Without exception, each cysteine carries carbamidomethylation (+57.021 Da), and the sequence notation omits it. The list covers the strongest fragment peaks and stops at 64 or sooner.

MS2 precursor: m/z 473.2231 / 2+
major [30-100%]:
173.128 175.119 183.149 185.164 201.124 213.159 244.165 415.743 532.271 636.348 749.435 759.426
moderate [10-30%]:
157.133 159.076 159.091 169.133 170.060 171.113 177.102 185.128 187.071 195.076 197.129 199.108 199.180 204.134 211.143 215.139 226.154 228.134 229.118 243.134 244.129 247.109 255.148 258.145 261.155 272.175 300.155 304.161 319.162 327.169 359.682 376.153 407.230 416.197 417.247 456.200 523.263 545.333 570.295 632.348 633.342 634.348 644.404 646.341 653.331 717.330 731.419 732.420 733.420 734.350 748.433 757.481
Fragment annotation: 244.165 -> y2 +PK; 407.230 -> y3 +Y; 570.295 -> y4 +Y; 717.330 -> y5 +M[Oxidation]; 229.118 -> b2 +DL; 376.153 -> b3 +M[Oxidation]; 226.154 -> y2-H2O; 653.331 -> y5-CH4SO; 201.124 -> a2
ID: DLM[Oxidation]YYPK, 0.98
Mods: oxidation on M3; Molecular formula: C44H64N8O13S; Precursor error: +0.3 ppm; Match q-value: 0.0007; Protein: Small ribosomal subunit protein uS14 (rpsZ, P0A4B1); Order taken from the database: D1-L2, P6-K7

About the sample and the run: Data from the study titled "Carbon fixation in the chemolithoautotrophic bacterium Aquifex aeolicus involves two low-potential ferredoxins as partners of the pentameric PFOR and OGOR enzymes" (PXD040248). Derived from Aquifex aeolicus. Recorded for this sample: strain: VF5; material: cells; medium: SME mineral medium with thiosulfate under H2/CO2; time: late exponential phase; extract: total protein extract (5% SDS), S-Trap digestion. Protein digestion was performed with trypsin. Peptides were fragmented with HCD and the spectra were recorded on Q Exactive.